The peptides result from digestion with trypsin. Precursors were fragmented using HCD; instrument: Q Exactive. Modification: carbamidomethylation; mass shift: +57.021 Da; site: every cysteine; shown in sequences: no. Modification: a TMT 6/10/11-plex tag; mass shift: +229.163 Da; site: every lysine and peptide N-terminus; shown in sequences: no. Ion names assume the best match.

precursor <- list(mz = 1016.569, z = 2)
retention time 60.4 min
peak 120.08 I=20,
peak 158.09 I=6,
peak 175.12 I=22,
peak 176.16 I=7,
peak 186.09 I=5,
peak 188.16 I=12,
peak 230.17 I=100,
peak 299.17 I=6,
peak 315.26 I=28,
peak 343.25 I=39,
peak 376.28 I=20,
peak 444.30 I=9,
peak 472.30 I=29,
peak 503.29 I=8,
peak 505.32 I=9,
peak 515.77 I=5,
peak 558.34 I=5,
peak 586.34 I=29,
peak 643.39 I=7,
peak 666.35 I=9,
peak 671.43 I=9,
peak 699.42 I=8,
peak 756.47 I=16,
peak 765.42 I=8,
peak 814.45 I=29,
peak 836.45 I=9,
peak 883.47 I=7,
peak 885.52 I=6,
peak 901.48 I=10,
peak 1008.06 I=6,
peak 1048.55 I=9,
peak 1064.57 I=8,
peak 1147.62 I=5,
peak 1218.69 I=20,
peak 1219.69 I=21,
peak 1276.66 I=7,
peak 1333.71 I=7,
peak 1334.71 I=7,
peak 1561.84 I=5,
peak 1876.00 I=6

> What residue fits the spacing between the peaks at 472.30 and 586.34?
The observed gap, 114.04, agrees with the residue mass of asparagine (N), 114.04.

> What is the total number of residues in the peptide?
Peptide length = 16 residues.

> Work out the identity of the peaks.
120.08 imm(F); 158.09 y1-NH3; 175.12 y1; 186.09 internal-GQ; 230.17 intact tag; 299.17 internal-LGQ; 315.26 a1; 343.25 b1; 444.30 a2; 472.30 b2; 558.34 a3; 586.34 b3; 643.39 y6; 671.43 a4; 699.42 b4; 756.47 y7; 814.45 b5; 883.47 b6-H2O; 885.52 y8; 901.48 b6; 1008.06 precursor-NH3++; 1048.55 b7; 1147.62 b8; 1218.69 y11; 1219.69 y11 13C; 1276.66 b9; 1333.71 y12; 1334.71 y12 13C

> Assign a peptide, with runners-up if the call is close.
LENIDSFVELGQVALR (confidence 0.99)